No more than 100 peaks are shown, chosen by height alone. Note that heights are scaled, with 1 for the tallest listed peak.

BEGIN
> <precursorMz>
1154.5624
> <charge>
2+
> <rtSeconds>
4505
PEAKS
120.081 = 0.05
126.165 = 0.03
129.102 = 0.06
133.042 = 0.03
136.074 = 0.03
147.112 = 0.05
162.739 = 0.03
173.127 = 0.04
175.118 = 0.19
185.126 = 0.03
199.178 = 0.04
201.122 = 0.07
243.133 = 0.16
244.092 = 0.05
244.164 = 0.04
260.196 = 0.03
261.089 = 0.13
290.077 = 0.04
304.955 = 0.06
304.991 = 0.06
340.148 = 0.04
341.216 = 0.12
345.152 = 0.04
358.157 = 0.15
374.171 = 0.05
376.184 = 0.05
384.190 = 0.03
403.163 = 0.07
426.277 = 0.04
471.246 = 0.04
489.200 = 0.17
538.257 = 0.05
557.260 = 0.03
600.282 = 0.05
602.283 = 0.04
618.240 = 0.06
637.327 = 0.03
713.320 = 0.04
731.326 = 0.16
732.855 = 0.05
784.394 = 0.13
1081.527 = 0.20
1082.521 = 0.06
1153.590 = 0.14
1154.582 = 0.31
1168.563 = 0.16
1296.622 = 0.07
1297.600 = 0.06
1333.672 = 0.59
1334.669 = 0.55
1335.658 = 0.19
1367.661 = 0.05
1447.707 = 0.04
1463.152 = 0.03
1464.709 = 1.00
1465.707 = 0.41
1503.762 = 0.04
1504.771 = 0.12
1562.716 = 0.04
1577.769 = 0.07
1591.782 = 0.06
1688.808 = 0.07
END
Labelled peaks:
mz,ion
175.118,y1
784.394,y10
1081.527,y13
1168.563,y14
1296.622,y16
1367.661,y17
1464.709,y18
732.855,y18^2
1577.769,y19
261.089,b2
374.171,b3
489.200,b4
602.283,b5
731.326,b6
1447.707,y18-NH3
1688.808,y20-H2O
713.320,b6-H2O
243.133,internal EL
244.092,internal EGG
340.148,internal ELD-H2O
358.157,internal ELD
1082.521,y13 13C
1465.707,y18 13C
Rank 1: MELDLELPAGASPAEGGGPGGGGLR
P(correct): 99%
Mods: none
Elemental formula: C97H158N28O35S
Monoisotopic mass: 2307.1165 Da
Mass error: -2.7 ppm
Bond coverage: 12 of 24
Measured neutral mass: 2307.110 Da

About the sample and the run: Material from Mus musculus was analysed. Sample conditions: material: male germ cells; fraction: fraction 1. The proteins were cleaved with trypsin. Note that the data were acquired on Q Exactive HF with HCD fragmentation.